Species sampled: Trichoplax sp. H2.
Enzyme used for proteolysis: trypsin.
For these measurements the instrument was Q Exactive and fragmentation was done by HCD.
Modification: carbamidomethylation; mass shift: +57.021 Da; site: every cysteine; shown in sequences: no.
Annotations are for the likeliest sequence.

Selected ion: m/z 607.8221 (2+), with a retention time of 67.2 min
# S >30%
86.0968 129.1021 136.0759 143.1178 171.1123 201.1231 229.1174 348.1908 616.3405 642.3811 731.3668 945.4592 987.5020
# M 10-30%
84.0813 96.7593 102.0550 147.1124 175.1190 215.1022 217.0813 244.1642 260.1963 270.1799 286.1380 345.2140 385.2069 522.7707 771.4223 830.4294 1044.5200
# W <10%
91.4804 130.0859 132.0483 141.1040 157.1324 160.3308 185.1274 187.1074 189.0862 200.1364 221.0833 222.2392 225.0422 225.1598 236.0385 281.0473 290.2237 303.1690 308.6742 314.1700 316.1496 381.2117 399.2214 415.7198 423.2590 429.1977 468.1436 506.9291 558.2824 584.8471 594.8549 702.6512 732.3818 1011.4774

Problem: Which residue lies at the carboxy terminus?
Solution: Arginine [R].

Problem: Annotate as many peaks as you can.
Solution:
y1	175.1190
y5	616.3405
y5^2	308.6742
y6	731.3668
y7	830.4294
y7^2	415.7198
y8	945.4592
y9	1044.5200
y9^2	522.7707
y10^2	558.2824
b2	171.1123
b3	270.1799
b4	385.2069
a2	143.1178
AVD internal	286.1380
VDV internal	314.1700
VDVD internal	429.1977
immonium K-NH3	84.0813
immonium E	102.0550

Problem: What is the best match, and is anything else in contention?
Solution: {"VAVDVDPESKR": 0.99}
Likely also present: VESEEPTVTPK (2+), giving y1 147.1124, b2 229.1174, y2 244.1642, b3 316.1496, y3 345.2140, y6 642.3811, y7 771.4223, y9 987.5020